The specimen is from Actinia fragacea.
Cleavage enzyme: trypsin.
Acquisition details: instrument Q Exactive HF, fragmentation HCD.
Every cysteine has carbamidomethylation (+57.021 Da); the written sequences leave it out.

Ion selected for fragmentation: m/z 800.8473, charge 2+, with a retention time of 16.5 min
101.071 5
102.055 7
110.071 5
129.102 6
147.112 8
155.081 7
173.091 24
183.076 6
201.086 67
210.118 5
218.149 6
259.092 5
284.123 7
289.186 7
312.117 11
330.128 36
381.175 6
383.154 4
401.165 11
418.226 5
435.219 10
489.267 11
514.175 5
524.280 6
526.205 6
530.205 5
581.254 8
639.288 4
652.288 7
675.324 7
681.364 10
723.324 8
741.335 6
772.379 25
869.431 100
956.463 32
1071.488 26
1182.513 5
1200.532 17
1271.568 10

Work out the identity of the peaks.
- y9+, 869.431
- b2+, 201.086
- b3+, 330.128
- y10+, 956.463
- y11+, 1071.488
- y8+, 772.379
- a2+, 173.091
- y12+, 1200.532
- b3-H2O+, 312.117
- y5+, 489.267
- b4+, 401.165
- y13+, 1271.568
- y9++, 435.219
- y1+, 147.112
- internal-PPGEAE, 581.254
- y3+, 289.186
- immonium E, 102.055
- internal-PG, 155.081
- y7+, 675.324
- internal-PGE, 284.123
- y2+, 218.149
- b2-H2O+, 183.076
- y1-H2O+, 129.102
- internal-PPGE, 381.175
- y4+, 418.226
- b5+, 530.205
- internal-EE, 259.092
- y12-H2O+, 1182.513
- b4-H2O+, 383.154

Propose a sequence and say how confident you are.
AEEAEDSPPGEAEAAK (confident, 99%)

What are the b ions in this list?
b2, b3, b4 and b5.